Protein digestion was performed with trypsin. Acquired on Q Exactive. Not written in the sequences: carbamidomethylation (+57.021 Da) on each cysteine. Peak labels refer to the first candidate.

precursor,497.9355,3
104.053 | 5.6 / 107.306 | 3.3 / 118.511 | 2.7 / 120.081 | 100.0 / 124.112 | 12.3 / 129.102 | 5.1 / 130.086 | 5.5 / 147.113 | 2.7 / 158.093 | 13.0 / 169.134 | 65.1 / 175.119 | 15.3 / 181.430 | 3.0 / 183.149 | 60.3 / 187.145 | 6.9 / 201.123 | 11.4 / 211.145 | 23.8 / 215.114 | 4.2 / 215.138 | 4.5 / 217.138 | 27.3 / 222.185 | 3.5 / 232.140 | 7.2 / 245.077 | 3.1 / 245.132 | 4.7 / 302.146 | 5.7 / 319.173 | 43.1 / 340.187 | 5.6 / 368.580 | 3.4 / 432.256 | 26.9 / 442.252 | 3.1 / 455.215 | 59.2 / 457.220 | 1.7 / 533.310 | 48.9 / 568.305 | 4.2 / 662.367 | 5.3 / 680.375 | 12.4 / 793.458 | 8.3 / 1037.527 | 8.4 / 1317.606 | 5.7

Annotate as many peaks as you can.
175.119 -> y(1) +R; 232.140 -> y(2) +G; 319.173 -> y(3) +S; 432.256 -> y(4) +I; 533.310 -> y(5) +T; 680.375 -> y(6) +F; 793.458 -> y(7) +I; 1037.527 -> y(9) +ED; 245.132 -> b(2) +LM; 158.093 -> y(1)-17; 215.114 -> y(2)-17; 302.146 -> y(3)-17; 662.367 -> y(6)-18; 217.138 -> a(2); 183.149 -> int PI-28; 187.145 -> int TI-28; 201.123 -> int IS; 211.145 -> int PI; 215.138 -> int TI; 245.077 -> int ED; 340.187 -> int PIE; 455.215 -> int PIED; 104.053 -> immonium M; 120.081 -> immonium F

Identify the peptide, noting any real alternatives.
LMPIEDIFTISGR [0.99]